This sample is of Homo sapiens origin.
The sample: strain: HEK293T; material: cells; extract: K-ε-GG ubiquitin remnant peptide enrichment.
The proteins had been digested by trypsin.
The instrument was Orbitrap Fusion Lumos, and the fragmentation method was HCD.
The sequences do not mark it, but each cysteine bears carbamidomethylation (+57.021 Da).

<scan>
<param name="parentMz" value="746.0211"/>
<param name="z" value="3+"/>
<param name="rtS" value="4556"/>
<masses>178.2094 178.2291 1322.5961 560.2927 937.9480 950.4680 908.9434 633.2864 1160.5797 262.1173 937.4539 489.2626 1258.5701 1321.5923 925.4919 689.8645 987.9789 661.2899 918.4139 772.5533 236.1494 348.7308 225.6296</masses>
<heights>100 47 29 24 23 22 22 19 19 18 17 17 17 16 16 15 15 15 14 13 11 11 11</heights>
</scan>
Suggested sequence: FNTGPVGK(gg)GPGCGFWAAGWR
ID confidence: 0.90
Modified residues: a diglycine remnant of ubiquitin on K8 | Theoretical neutral mass: 2235.0432 Da | Error: -0.8 ppm | Intensity explained: 37% | Source protein: Pre-mRNA-processing-splicing factor 8 (PRPF8, Q6P2Q9) | Location: 616-635 | Taxon: Homo sapiens | Residues the ladder does not order: F1-N2, P5-K8, G9-C12, G13-W15, A17-R20
Fragment ions: [(489.2626, "y4"), (560.2927, "y5"), (950.4680, "y8"), (1321.5923, "y12"), (661.2899, "y12++"), (908.9434, "y16++"), (937.4539, "y17++"), (987.9789, "y18++"), (262.1173, "b2"), (937.9480, "y17++ iso1")]